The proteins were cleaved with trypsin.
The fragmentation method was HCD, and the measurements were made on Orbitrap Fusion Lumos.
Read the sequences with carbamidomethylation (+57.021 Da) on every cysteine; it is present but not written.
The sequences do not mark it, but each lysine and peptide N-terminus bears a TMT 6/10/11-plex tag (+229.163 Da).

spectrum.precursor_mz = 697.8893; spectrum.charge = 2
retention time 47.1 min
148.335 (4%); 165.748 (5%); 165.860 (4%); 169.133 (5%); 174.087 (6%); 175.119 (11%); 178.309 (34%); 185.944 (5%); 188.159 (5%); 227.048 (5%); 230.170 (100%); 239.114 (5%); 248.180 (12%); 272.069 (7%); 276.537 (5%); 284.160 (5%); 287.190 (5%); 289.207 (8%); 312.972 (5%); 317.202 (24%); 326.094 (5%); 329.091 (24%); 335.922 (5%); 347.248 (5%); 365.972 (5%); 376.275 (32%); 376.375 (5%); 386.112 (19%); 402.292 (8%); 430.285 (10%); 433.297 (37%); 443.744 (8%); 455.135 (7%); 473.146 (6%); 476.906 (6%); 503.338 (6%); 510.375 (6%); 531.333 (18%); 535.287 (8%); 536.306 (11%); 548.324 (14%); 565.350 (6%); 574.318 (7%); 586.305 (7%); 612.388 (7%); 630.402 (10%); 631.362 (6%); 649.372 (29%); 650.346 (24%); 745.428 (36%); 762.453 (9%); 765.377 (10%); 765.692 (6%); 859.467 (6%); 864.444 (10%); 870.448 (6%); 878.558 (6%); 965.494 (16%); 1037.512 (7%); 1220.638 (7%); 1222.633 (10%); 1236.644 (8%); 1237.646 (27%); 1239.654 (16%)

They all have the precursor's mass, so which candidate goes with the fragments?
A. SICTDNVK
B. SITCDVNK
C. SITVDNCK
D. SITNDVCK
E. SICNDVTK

The answer is C, SITVDNCK. Matched b and y fragment ions: 4 for A, 6 for B, 12 for C, 8 for D and 4 for E.

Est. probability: 99%
Fragment matches:
* 230.170 = tag ion
* 745.428 = b5
* 376.275 = y1
* 317.202 = b1
* 650.346 = y3
* 531.333 = b3
* 965.494 = y6
* 536.306 = y2
* 765.377 = y4
* 630.402 = b4
* 864.444 = y5
* 430.285 = b2
* 402.292 = a2
* 289.207 = a1
* 612.388 = b4-H2O
* 503.338 = a3
* 859.467 = b6